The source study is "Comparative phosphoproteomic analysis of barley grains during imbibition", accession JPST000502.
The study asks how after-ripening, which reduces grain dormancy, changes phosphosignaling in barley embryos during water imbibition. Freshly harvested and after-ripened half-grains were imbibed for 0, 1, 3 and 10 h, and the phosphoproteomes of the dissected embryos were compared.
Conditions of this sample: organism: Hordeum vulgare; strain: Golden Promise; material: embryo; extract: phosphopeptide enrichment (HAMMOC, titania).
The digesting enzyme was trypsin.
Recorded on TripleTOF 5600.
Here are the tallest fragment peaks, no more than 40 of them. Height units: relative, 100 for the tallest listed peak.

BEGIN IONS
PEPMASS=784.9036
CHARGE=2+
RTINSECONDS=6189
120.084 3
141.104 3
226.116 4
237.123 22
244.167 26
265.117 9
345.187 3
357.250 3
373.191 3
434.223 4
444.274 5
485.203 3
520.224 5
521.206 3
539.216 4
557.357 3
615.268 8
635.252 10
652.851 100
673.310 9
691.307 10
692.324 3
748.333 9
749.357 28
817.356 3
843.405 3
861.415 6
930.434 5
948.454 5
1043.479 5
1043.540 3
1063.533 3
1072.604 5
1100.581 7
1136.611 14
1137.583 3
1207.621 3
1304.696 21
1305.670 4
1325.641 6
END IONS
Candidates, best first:
- TYPAGFM[Oxidation]DIISIPK 99%
Modified residues: oxidation on M7
Calculated monoisotopic mass: 1567.7956 Da
Precursor error: -1.9 ppm
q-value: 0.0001
Interpreted peaks: 237.123 [a2], 244.167 [y2], 265.117 [b2], 357.250 [y3], 444.274 [y4], 520.224 [internal-PAGFM[Oxidation]], 557.357 [y5], 635.252 [internal-PAGFM[Oxidation]D], 652.851 [y12++], 1072.604 [y10-CH4SO], 1136.611 [y10], 1207.621 [y11], 1304.696 [y12], 1325.641 [b12]